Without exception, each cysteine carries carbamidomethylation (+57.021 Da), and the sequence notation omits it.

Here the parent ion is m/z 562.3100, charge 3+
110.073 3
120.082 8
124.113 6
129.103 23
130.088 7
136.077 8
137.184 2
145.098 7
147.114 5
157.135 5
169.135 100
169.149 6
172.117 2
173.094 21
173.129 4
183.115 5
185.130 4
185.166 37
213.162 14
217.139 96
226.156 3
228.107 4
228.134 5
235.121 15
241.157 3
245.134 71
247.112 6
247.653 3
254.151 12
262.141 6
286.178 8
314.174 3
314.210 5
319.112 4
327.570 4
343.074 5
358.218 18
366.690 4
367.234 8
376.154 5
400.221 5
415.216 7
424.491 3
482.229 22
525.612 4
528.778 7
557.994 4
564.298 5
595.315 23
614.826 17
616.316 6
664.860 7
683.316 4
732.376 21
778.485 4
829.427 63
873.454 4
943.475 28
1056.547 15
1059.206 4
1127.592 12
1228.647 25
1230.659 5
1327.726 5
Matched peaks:
110.073,H immonium
129.103,y1-18
130.088,y1-17
136.077,Y immonium
145.098,int TA-28
147.114,y1
157.135,int AL-28
173.094,int TA
185.130,int AL
185.166,int LV-28
213.162,int LV
217.139,a2
228.134,int LN
235.121,int PH
245.134,b2
262.141,y2
286.178,int TAL
314.210,int LVT
358.218,b3
366.690,y6^2
400.221,int TALN
415.216,y7^2
482.229,y4
528.778,y9^2
564.298,y10^2
595.315,y5
614.826,y11^2
683.316,int PHIGYD
732.376,y6
829.427,y7
943.475,y8
1056.547,y9
1127.592,y10
1228.647,y11
1327.726,y12
Interpretation: LMLVTALNPHIGYDK
Chance of being right: 99%
Modifications: none | Formula: C77H125N19O21S | Mass error: +3.8 ppm | Bonds covered: 12 of 14 | Protein's organism: Homo sapiens | Order not fixed by the main ion series: L1-M2, G12-Y13

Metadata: Sample from Homo sapiens. The data were collected using HCD fragmentation.